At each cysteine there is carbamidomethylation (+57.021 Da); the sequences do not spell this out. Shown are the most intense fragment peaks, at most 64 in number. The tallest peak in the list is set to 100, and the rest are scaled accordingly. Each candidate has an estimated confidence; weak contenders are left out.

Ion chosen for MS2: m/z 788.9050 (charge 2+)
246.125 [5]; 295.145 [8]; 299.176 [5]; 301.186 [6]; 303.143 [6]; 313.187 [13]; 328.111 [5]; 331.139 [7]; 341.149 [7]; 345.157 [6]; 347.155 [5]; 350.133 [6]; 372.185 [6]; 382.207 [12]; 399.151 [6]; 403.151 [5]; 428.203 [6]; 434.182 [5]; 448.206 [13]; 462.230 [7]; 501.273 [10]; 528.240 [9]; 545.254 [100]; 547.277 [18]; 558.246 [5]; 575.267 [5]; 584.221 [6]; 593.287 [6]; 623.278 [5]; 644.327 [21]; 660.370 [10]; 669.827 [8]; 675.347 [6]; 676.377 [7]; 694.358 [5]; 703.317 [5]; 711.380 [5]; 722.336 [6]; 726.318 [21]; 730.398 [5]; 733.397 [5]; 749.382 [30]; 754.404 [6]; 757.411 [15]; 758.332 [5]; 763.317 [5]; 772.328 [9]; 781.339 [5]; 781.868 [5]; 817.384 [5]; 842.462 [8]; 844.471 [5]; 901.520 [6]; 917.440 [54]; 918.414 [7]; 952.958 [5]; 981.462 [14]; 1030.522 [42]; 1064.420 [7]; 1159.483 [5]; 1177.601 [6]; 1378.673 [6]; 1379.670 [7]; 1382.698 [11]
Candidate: VVNSFLCLVPDDAK
Match confidence: 0.99
Formula: C70H113N17O22S; Precursor error: -0.8 ppm; Matched intensity: 47%; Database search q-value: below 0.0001; Protein: FHF complex subunit HOOK interacting protein 2A (Fhip2a, Q8CDM8); Residues: 567-580; Protein's organism: Mus musculus
Ions assigned: 313.187 [b3], 328.111 [int. PDD], 382.207 [b4-H2O], 399.151 [int. PDDA], 448.206 [y4], 528.240 [y5-NH3], 545.254 [y5], 644.327 [y6], 660.370 [b6], 757.411 [y7], 917.440 [y8], 1030.522 [y9], 1177.601 [y10], 1378.673 [y12], 1379.670 [y12 13C]

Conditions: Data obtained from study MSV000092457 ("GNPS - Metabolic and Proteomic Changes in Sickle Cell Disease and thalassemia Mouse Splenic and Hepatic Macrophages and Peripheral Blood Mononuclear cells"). The biological source of the sample is Mus musculus. Sample details: material: spleen macrophages; health: beta-thalassemia; genotype: Hbbth3/+ (heterozygous beta1/beta2 globin deletion). Digestion protease: trypsin. Analysis was carried out on timsTOF Pro 2.